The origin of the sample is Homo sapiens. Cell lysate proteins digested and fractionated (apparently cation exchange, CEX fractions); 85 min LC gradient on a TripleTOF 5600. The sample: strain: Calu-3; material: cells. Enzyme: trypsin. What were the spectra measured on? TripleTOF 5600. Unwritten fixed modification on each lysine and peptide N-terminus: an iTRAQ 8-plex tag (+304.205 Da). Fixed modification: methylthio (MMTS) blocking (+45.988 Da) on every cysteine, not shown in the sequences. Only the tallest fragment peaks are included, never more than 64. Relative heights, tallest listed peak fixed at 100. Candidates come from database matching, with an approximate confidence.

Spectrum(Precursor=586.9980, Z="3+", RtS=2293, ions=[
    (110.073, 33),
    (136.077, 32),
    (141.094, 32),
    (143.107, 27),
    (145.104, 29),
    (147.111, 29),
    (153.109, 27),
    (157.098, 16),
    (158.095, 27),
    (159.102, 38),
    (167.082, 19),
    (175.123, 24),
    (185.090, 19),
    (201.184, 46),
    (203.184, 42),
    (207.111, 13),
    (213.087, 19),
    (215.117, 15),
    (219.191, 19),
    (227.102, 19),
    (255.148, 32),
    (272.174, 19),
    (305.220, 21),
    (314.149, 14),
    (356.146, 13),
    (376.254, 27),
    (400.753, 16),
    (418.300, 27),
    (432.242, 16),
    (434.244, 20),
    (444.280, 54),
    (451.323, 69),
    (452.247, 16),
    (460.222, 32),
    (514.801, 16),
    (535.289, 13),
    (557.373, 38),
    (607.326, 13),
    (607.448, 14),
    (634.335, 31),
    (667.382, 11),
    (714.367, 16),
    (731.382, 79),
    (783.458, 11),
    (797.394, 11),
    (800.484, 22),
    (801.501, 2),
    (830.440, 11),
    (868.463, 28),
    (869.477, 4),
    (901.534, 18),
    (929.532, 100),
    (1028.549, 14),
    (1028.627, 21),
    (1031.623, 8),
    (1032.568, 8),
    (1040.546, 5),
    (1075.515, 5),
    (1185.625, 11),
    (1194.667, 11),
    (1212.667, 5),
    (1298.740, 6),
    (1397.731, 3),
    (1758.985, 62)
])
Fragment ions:
929.532 b5
731.382 y6
557.373 b2-17
255.148 y2-17
634.335 y5
158.095 y1-17
800.484 b4
272.174 y2
901.534 a5
514.801 b6^2+
400.753 b4^2+
714.367 y6-17
356.146 PEE internal
830.440 y7
1194.667 b8-18
783.458 b4-17
1212.667 b8
Sequences that fit:
  RLPEEVPSFQPR: confident, 99%
Modifications: only the fixed ones; Formula: C72[13C]7H127N22[15N]O22; Monoisotopic mass: 1757.9731 Da; Bonds covered: 6 of 11; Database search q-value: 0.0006; From protein: Villin-like protein (VILL, O15195); Precursor neutral mass: 1757.972 Da; Stretches of unproven order: R1-E4, F9-Q10, P11-R12